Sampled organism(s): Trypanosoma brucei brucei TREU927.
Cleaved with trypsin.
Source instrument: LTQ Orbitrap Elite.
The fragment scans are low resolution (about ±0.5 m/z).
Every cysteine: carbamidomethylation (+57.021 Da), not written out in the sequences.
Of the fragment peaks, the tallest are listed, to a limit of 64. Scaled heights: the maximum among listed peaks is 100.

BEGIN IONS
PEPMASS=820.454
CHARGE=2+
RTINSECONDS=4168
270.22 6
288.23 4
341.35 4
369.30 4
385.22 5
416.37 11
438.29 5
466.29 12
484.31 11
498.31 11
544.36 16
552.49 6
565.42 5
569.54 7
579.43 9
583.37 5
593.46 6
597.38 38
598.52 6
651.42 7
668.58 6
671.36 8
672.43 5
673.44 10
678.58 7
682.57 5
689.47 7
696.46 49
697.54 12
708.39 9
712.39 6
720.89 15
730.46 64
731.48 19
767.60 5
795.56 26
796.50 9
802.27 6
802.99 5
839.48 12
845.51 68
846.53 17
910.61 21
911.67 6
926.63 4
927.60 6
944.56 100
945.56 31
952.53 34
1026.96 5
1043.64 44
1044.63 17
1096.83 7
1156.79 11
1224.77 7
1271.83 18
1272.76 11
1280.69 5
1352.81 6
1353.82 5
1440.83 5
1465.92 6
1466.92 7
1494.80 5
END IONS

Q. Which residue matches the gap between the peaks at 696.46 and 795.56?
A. The peaks are 99.10 apart, matching valine (V) with residue mass 99.07.

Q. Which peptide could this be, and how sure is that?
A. VGLVDLVVDGEQQLR
Est. probability: 99%

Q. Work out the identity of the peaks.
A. 288.23: y2, 341.35: a4, 369.30: b4, 416.37: y3, 466.29: b5-18, 484.31: b5, 544.36: y4, 569.54: a6, 579.43: b6-18, 597.38: b6, 598.52: b6 isotope, 668.58: a7, 673.44: y5, 678.58: b7-18, 696.46: b7, 697.54: b7 isotope, 712.39: y6-18, 730.46: y6, 731.48: y6 isotope, 767.60: a8, 795.56: b8, 796.50: b8 isotope, 845.51: y7, 846.53: y7 isotope, 910.61: b9, 911.67: b9 isotope, 926.63: y8-18, 927.60: y8-17, 944.56: y8, 945.56: y8 isotope, 1043.64: y9, 1044.63: y9 isotope, 1156.79: y10, 1224.77: b12, 1271.83: y11, 1272.76: y11 isotope, 1466.92: y13-17

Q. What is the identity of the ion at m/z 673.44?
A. The annotation at m/z 673.44 is y5, which stands for the last 5 residues (EQQLR), charge 1+.